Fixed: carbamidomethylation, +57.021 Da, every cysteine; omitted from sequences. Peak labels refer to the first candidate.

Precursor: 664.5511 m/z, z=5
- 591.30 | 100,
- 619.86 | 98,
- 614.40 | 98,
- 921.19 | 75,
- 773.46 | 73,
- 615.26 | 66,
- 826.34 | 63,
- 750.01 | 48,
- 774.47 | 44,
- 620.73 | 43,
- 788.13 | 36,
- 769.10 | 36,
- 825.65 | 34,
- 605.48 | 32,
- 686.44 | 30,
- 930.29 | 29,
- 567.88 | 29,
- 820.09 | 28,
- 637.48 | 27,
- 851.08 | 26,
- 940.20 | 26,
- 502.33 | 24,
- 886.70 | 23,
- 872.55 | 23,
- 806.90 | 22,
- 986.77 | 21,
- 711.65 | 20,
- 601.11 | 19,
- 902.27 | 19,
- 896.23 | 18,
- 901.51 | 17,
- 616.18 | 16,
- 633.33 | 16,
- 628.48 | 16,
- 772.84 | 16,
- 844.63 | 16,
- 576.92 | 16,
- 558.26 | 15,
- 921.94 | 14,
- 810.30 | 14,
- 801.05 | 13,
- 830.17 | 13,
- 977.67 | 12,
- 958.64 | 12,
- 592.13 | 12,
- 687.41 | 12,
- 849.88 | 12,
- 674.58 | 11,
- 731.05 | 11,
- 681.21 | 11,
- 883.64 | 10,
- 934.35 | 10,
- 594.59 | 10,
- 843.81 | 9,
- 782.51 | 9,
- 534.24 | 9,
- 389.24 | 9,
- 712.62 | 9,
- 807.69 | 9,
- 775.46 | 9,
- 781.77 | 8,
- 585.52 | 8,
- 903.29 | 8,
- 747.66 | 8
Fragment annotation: 389.24 y3, 502.33 y4, 686.44 y6, 773.46 y7, 901.51 y9, 958.64 y10, 731.05 y15++, 851.08 b16++, 886.70 b17++, 591.30 b17+++, 986.77 b19++, 750.01 b21+++, 769.10 b22+++, 633.33 b6-H2O, 844.63 y8 or y26+++, 687.41 y6 isotope
Call: IVVHMAHALKPGEFGLASICN[Deamidated]GGGGASALLIEK [fairly high]
Chemical formula: C147H240N40O43S2
Species: Mus musculus

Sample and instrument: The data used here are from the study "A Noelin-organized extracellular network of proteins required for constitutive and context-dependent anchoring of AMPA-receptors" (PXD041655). Organisms in this study: Mus musculus and Rattus norvegicus. The sample: method: Orbitrap Elite, nanoLC-MS/MS, CID top-10, positive; genotype: wild type; treatment: affinity purification with anti-GluA1-4 antibody mix. Enzyme: trypsin. Fragmented by CID. Low-resolution MS/MS; allow 0.5 m/z on fragment masses.